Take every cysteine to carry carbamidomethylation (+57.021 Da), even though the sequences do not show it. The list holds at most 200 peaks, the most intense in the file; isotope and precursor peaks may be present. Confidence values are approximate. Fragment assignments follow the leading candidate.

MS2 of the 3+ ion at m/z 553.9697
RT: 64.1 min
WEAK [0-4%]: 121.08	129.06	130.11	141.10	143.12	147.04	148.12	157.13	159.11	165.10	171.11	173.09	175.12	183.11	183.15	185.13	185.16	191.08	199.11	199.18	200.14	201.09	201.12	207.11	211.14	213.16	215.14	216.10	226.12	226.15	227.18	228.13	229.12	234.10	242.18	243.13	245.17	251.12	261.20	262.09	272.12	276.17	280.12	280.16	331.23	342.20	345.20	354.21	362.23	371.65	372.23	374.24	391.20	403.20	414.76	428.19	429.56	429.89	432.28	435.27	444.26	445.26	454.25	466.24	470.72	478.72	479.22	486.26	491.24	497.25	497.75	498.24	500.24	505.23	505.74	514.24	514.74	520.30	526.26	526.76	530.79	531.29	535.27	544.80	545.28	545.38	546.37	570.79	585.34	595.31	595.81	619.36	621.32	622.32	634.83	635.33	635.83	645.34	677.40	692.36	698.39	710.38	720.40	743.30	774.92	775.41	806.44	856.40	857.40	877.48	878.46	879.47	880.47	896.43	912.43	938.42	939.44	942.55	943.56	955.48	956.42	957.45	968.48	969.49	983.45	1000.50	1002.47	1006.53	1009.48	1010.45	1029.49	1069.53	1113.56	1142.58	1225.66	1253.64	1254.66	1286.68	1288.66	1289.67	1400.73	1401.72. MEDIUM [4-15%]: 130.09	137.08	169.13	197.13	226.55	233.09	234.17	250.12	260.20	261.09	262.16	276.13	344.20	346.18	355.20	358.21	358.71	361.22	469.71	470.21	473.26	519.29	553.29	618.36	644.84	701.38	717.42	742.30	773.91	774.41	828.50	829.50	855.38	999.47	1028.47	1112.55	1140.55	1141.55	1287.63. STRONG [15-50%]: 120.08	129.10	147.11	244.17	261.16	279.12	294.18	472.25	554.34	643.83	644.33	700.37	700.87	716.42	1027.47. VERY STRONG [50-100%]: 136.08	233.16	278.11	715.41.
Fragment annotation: 120.08 [immonium F]; 121.08 [immonium F 13C]; 129.10 [y1-18]; 130.09 [y1-17]; 130.11 [y1-18 13C]; 147.11 [y1]; 148.12 [y1 13C]; 233.16 [a2]; 234.17 [a2 13C]; 242.18 [y2-18]; 260.20 [y2]; 261.16 [b2]; 262.16 [b2 13C]; 331.23 [y3]; 358.21 [internal FIP]; 374.24 [b3]; 429.56 [y11(3+)]; 429.89 [y11(3+) 13C]; 432.28 [y4]; 530.79 [y9(2+)]; 531.29 [y9(2+) 13C]; 595.31 [y10(2+)]; 595.81 [y10(2+) 13C]; 634.83 [y11-18(2+)]; 643.83 [y11(2+)]; 644.33 [y11(2+) 13C]; 644.84 [y11(2+) 13C2]; 645.34 [y11(2+) 13C3]; 700.37 [y12(2+)]; 700.87 [y12(2+) 13C]; 701.38 [y12(2+) 13C2]; 742.30 [internal PERDED]; 743.30 [internal PERDED 13C]; 773.91 [y13(2+)]; 774.41 [y13(2+) 13C]; 1000.50 [b8]
Candidate peptides:
- LFIPERDEDLTAIK | 0.99
Elemental formula: C75H122N18O24 | Monoisotopic mass: 1658.8879 Da | Matched intensity: 34% | Bonds covered: 10 of 13 | From protein: 6-phosphofructokinase (Ferpe_1765, H9UE75) | Taxon: Fervidobacterium pennivorans | Observed mass: 1658.887 Da | Peptide ends: one end was not made by the enzyme | Stretches of unproven order: R6-E8, D9-L10

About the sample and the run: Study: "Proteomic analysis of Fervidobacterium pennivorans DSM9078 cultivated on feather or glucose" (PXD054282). Source organism: Fervidobacterium pennivorans DSM 9078. Sample conditions: strain: DSM 9078; genome: CP003260. Protease for the digest: trypsin. The peptides were measured on Orbitrap Exploris 480.